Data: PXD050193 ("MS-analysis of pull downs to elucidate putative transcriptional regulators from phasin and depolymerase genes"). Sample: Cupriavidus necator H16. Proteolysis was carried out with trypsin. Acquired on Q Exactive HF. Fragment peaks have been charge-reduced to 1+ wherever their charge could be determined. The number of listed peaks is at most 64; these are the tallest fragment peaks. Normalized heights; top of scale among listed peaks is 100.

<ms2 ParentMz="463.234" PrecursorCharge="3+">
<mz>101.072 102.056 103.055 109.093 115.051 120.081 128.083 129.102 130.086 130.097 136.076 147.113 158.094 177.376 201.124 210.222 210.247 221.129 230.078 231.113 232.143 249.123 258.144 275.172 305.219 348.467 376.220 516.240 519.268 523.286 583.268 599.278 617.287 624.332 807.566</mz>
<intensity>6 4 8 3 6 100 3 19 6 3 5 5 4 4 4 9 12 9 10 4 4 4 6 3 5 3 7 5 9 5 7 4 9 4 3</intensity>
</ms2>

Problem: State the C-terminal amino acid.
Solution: Lysine (K)

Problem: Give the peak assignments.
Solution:
120.08: imm(F)
129.10: y1-H2O
221.13: internal-TF-CO
617.29: b5
376.22: y3
101.07: imm(Q)
258.14: y2-NH3
130.09: y1-NH3
147.11: y1
516.24: b4
523.29: y4
599.28: b5-H2O
249.12: internal-TF
231.11: internal-TF-H2O
102.06: a1
624.33: y5
275.17: y2

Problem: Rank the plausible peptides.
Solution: {"ERTETFTFTQK": "secure, 99%"}

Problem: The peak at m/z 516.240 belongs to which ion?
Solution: The peak at m/z 516.240 is the ion b4, which here means the first 4 residues (ERTE), charge 1+.

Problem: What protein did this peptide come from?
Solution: Uncharacterized protein (E6A55_00065, A0AAE6DEG9), residues 182 to 192 (other genes whose proteins hold it: 1).

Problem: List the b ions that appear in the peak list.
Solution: b4 and b5.

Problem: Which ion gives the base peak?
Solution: m/z 120.081 represents imm(F), namely the immonium ion of phenylalanine.